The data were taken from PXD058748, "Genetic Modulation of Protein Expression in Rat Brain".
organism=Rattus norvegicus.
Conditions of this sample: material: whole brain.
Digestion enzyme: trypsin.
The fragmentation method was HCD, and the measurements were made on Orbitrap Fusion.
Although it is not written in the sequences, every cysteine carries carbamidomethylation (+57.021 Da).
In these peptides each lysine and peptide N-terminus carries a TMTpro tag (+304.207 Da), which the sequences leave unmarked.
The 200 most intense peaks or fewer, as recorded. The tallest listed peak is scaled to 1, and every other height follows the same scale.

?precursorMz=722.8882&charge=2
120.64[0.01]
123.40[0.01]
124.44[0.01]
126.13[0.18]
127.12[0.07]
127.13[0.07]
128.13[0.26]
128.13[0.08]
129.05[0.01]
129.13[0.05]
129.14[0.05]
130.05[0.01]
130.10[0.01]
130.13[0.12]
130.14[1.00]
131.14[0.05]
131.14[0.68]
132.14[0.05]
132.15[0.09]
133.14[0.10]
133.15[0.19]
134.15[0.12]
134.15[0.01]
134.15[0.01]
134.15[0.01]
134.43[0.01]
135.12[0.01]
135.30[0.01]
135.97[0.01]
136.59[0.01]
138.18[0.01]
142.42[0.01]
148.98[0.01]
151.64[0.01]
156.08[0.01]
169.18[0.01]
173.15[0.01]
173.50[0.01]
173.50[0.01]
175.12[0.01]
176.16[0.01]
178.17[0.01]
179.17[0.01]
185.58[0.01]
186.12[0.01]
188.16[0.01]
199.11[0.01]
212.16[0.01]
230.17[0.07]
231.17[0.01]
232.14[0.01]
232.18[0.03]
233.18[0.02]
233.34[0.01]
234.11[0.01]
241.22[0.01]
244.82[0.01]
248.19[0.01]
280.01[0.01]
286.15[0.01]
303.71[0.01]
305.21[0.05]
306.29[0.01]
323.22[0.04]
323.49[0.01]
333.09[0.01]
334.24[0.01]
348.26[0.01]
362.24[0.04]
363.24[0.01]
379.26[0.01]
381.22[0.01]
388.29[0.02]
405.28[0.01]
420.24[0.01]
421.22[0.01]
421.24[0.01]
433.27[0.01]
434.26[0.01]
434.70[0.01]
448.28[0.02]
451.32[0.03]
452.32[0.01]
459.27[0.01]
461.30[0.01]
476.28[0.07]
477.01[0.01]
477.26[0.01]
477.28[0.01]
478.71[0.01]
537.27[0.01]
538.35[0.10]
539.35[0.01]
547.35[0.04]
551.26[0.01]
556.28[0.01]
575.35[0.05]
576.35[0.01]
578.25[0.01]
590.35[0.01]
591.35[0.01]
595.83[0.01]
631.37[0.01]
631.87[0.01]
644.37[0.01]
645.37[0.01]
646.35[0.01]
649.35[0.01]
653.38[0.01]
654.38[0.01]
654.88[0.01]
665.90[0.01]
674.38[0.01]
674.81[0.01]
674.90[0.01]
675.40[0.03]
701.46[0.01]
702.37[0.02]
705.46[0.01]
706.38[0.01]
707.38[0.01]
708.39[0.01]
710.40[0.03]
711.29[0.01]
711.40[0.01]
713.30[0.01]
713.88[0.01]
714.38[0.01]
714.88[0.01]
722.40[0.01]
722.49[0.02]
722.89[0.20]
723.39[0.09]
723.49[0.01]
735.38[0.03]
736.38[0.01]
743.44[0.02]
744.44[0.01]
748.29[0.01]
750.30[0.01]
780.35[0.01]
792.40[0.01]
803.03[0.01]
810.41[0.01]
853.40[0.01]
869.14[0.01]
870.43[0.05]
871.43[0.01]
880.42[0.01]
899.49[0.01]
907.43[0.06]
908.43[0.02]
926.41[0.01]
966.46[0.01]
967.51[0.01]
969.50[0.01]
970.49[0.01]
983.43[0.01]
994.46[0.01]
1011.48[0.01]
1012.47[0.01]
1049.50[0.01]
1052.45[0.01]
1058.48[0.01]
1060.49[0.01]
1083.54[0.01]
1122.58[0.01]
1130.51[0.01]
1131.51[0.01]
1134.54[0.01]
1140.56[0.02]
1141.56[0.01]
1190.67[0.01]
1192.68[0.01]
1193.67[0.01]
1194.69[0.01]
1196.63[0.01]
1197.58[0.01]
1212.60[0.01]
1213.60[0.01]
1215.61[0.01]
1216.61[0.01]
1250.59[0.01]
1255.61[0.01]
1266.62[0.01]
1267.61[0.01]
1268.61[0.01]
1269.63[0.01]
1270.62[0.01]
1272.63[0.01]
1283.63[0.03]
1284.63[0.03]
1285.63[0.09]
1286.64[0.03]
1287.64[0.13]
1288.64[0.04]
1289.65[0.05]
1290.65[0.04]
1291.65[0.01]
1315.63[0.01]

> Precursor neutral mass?
Result 1443.762 Da; calc: (m/z − 1.00728) × 2.

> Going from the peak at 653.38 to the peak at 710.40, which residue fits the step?
The separation is 57.02, consistent with glycine (G) at residue mass 57.02.

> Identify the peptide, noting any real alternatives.
1) GNVCGDSK | near certain

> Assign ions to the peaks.
m/z 126.13: reporter
m/z 127.12: reporter
m/z 127.13: reporter
m/z 128.13: reporter
m/z 128.13: reporter
m/z 129.13: reporter
m/z 129.14: reporter
m/z 130.13: reporter
m/z 130.14: reporter
m/z 131.14: reporter
m/z 131.14: reporter
m/z 132.14: reporter
m/z 132.15: reporter
m/z 133.14: reporter
m/z 133.15: reporter
m/z 134.15: reporter
m/z 134.15: reporter
m/z 134.15: reporter
m/z 134.15: reporter
m/z 305.21: whole tag
m/z 333.09: internal CGD
m/z 334.24: a1
m/z 362.24: b1
m/z 363.24: b1 13C
m/z 448.28: a2
m/z 451.32: y1
m/z 452.32: y1 13C
m/z 476.28: b2
m/z 477.28: b2 13C
m/z 538.35: y2
m/z 539.35: y2 13C
m/z 547.35: a3
m/z 575.35: b3
m/z 576.35: b3 13C
m/z 653.38: y3
m/z 654.38: y3 13C
m/z 707.38: a4
m/z 708.39: a4 13C
m/z 710.40: y4
m/z 711.40: y4 13C
m/z 713.88: precursor-H2O^2
m/z 714.38: precursor-NH3^2
m/z 714.88: precursor-NH3^2 13C
m/z 722.89: precursor^2
m/z 723.39: precursor^2 13C
m/z 735.38: b4
m/z 736.38: b4 13C
m/z 792.40: b5
m/z 853.40: y5-NH3
m/z 870.43: y5
m/z 871.43: y5 13C
m/z 907.43: b6
m/z 908.43: b6 13C
m/z 966.46: a7
m/z 969.50: y6
m/z 970.49: y6 13C
m/z 994.46: b7
m/z 1083.54: y7

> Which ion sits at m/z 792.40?
What appears at m/z 792.40 is b5, namely the first 5 residues (GNVCG), charge 1+.

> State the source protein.
Elongation factor 1-alpha 2 (Eef1a2, P62632), residues 323 to 330; the same sequence is also encoded elsewhere (other genes: 1).